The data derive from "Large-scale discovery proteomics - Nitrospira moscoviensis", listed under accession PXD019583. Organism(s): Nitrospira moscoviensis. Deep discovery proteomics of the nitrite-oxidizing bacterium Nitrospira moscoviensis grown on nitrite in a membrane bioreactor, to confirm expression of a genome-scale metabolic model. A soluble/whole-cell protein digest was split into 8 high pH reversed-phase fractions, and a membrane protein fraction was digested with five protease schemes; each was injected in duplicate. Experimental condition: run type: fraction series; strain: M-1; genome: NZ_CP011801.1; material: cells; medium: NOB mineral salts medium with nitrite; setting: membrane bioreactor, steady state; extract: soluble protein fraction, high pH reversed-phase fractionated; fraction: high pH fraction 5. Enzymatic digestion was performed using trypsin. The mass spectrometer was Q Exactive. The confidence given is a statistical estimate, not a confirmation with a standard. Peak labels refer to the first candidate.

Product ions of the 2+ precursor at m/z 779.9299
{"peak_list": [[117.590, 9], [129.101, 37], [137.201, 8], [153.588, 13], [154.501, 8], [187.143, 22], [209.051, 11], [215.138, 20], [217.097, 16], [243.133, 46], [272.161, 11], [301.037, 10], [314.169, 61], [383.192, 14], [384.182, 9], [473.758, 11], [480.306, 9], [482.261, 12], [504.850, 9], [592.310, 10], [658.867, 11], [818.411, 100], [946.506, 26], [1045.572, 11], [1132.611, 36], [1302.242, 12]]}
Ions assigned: 818.411 = y7, 946.506 = y8, 473.758 = y8^2+, 1045.572 = y9, 1132.611 = y10, 658.867 = y12^2+, 243.133 = b2, 314.169 = b3, 215.138 = a2, 272.161 = int ALS
Match: LEALSVKPEFAAQR
Estimated probability: 0.99
Molecular formula: C70H115N19O21
Calculated monoisotopic mass: 1557.8515 Da
Error: -4.0 ppm
Share of listed intensity explained: 62%
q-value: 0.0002
Protein: Uncharacterized protein (NITMOv2_3826, A0A0K2GGX9)
Residues: 26-39
Taxon: Nitrospira moscoviensis
Precursor neutral mass: 1557.845 Da
Residues the ladder does not order: L1-E2, P8-R14